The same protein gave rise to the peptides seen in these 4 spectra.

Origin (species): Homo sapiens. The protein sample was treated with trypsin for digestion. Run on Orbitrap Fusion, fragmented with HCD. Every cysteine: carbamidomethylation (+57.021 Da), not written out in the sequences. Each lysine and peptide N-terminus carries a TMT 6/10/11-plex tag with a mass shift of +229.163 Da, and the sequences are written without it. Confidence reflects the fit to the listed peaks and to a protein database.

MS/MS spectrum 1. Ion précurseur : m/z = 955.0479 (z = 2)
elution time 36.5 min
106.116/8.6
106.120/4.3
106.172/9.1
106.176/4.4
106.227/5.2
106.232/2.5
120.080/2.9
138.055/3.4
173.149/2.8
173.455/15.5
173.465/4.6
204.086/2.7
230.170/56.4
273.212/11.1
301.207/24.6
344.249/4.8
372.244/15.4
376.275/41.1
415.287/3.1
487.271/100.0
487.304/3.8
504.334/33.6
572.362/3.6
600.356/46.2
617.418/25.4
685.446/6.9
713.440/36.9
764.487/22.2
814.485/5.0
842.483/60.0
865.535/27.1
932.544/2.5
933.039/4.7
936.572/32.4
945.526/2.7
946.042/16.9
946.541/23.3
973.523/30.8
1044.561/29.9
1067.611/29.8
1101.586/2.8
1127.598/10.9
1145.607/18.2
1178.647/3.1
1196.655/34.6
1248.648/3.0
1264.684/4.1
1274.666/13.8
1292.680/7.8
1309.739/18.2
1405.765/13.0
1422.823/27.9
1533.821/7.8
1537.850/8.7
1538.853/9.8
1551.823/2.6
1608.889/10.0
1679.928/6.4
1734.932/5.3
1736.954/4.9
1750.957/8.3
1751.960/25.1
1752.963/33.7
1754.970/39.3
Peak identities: 376.275 = y1 +K | 504.334 = y2 +Q | 617.418 = y3 +L | 764.487 = y4 +F | 865.535 = y5 +T | 936.572 = y6 +A | 1067.611 = y7 +M | 1196.655 = y8 +E | 1309.739 = y9 +L | 1422.823 = y10 +L | 1537.850 = y11 +D | 1608.889 = y12 +A | 301.207 = b1 +A | 372.244 = b2 +A | 487.271 = b3 +D | 600.356 = b4 +L | 713.440 = b5 +L | 842.483 = b6 +E | 973.523 = b7 +M | 1044.561 = b8 +A | 1145.607 = b9 +T | 1292.680 = b10 +F | 1405.765 = b11 +L | 1533.821 = b12 +Q | 487.304 = y2-NH3 | 1178.647 = y8-H2O | 1127.598 = b9-H2O | 1274.666 = b10-H2O | 273.212 = a1 | 344.249 = a2 | 572.362 = a4 | 685.446 = a5 | 814.485 = a6 | 945.526 = a7 | 1264.684 = a10 | 946.042 = p-H2O++ | 946.541 = p-NH3++ | 120.080 = immonium F | 230.170 = intact tag | 1538.853 = y11 isotope
Candidates:
#1 AADLLEMATFLQK, 99%

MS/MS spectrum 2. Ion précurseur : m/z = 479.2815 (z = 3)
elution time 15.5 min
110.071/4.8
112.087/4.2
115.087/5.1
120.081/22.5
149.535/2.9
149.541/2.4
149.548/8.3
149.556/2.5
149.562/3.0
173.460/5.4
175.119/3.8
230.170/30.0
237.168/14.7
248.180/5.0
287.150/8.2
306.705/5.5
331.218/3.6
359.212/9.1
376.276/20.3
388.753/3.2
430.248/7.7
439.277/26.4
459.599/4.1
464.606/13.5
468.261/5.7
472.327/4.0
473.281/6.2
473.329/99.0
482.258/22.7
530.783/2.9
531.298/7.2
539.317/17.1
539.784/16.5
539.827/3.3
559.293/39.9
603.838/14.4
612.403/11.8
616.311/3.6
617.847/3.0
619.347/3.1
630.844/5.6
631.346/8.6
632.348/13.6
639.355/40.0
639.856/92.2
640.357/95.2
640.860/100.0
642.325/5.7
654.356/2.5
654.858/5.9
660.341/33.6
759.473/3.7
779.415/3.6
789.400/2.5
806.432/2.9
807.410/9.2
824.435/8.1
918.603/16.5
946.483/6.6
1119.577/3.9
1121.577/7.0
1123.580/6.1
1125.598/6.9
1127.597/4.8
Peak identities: 376.276 = y1 +K | 473.329 = y2 +P | 237.168 = y2++ | 388.753 = y4++ +FR | 439.277 = y5++ +T | 539.317 = y7++ +AE | 359.212 = b1 +E | 430.248 = b2 +A | 559.293 = b3 +E | 660.341 = b4 +T | 807.410 = b5 +F | 482.258 = b6++ +R | 530.783 = b7++ +P | 612.403 = y3-NH3 | 306.705 = y3-NH3++ | 759.473 = y4-NH3 | 642.325 = b4-H2O | 789.400 = b5-H2O | 946.483 = b6-NH3 | 331.218 = a1 | 531.298 = a3 | 632.348 = a4 | 779.415 = a5 | 473.281 = p-H2O+++ | 112.087 = immonium R-NH3 | 120.081 = immonium F | 230.170 = intact tag
Candidates:
#1 EAETFRPK, 99%

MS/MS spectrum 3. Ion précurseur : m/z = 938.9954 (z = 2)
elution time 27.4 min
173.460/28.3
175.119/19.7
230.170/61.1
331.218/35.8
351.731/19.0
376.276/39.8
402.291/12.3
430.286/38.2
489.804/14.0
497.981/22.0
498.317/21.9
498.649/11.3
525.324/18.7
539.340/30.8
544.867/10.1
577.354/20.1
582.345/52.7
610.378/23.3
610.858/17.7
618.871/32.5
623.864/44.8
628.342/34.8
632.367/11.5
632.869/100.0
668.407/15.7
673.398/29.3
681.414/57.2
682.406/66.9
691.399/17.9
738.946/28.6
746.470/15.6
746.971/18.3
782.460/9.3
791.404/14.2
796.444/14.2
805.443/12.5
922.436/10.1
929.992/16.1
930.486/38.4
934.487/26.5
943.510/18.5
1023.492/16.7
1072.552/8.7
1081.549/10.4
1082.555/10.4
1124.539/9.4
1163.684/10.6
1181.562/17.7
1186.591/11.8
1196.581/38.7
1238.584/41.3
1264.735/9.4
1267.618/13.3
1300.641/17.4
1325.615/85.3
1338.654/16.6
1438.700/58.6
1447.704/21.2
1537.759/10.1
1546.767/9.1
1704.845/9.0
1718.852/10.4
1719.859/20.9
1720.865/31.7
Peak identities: 376.276 = y1 +K | 539.340 = y2 +Y | 610.378 = y3 +A | 681.414 = y4 +A | 796.444 = y5 +D | 943.510 = y6 +F | 1072.552 = y7 +E | 1186.591 = y8 +N | 1300.641 = y9 +N | 1447.704 = y10 +F | 1546.767 = y11 +V | 331.218 = b1 +T | 430.286 = b2 +V | 577.354 = b3 +F | 691.399 = b4 +N | 805.443 = b5 +N | 934.487 = b6 +E | 1081.549 = b7 +F | 1196.581 = b8 +D | 1267.618 = b9 +A | 1338.654 = b10 +A | 402.291 = a2 | 929.992 = p-H2O++ | 930.486 = p-NH3++ | 230.170 = intact tag | 1082.555 = b7 isotope
Candidates:
#1 TVFNNEFDAAYK, 99%

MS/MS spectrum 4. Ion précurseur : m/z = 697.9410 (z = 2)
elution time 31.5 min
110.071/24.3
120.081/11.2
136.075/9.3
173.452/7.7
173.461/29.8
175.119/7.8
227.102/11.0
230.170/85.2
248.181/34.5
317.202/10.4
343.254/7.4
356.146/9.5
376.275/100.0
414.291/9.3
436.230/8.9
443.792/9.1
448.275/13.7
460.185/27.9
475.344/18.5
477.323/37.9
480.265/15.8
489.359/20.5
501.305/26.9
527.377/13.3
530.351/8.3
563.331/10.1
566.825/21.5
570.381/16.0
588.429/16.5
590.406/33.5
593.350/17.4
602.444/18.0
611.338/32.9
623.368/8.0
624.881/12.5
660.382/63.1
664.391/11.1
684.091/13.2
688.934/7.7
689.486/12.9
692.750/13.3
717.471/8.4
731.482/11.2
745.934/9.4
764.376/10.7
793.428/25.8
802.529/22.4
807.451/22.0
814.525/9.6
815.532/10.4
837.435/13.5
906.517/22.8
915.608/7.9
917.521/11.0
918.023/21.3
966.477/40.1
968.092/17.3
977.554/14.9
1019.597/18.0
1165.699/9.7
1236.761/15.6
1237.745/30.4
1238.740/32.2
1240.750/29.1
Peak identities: 376.275 = y1 +K | 489.359 = y2 +I | 602.444 = y3 +L | 731.482 = y4 +E | 802.529 = y5 +A | 915.608 = y6 +L | 317.202 = b1 +S | 480.265 = b2 +Y | 593.350 = b3 +L | 664.391 = b4 +A | 793.428 = b5 +E | 906.517 = b6 +L | 1019.597 = b7 +I | 688.934 = p-H2O++ | 136.075 = immonium Y | 230.170 = intact tag
Candidates:
#1 SYLAELIK, 99%

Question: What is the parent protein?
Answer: Cilia- and flagella-associated protein 43 (CFAP43, Q8NDM7).